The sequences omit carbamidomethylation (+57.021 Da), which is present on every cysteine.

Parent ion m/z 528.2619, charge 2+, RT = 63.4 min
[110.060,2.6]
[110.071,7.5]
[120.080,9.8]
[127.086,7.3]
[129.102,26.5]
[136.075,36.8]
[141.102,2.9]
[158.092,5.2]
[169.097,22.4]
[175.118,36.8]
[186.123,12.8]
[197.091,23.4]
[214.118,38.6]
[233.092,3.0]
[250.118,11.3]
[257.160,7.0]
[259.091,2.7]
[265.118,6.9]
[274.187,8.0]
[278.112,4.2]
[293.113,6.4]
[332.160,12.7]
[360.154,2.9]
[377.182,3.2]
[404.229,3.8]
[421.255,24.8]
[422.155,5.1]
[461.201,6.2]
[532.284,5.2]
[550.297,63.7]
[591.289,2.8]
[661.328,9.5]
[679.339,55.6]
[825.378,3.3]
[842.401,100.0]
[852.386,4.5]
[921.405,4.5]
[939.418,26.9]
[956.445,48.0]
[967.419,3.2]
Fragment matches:
| m/z | ion |
|---|---|
| 842.401 | y6 |
| 550.297 | y4 |
| 679.339 | y5 |
| 956.445 | y7 |
| 214.118 | b2 |
| 136.075 | imm Y |
| 175.118 | y1 |
| 939.418 | y7-17 |
| 421.255 | y3 |
| 197.091 | b2-17 |
| 186.123 | a2 |
| 250.118 | int NY-28 |
| 120.080 | imm F |
| 661.328 | y5-18 |
| 274.187 | y2 |
| 257.160 | y2-17 |
| 265.118 | int YE-28 |
| 293.113 | int YE |
| 532.284 | y4-18 |
| 158.092 | y1-17 |
| 422.155 | int YEE |
| 278.112 | int NY |
| 404.229 | y3-17 |
| 825.378 | y6-17 |
| 377.182 | b3 |
| 360.154 | b3-17 |
| 259.091 | int EE |
Sequences that fit:
1) VNYEEFVR, firm, 99%
Calculated monoisotopic mass: 1054.5084 Da | Precursor error: +0.8 ppm | Backbone bonds with an ion: 7 of 7 | Cleavage: one end was not made by the enzyme | Residues the ladder does not order: none

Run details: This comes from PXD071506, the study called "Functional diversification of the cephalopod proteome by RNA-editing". Species in the dataset: Homo sapiens and Doryteuthis pealeii. Digestion of the proteins employed trypsin. The instrument in this experiment was Orbitrap Exploris 480; ions were fragmented by HCD.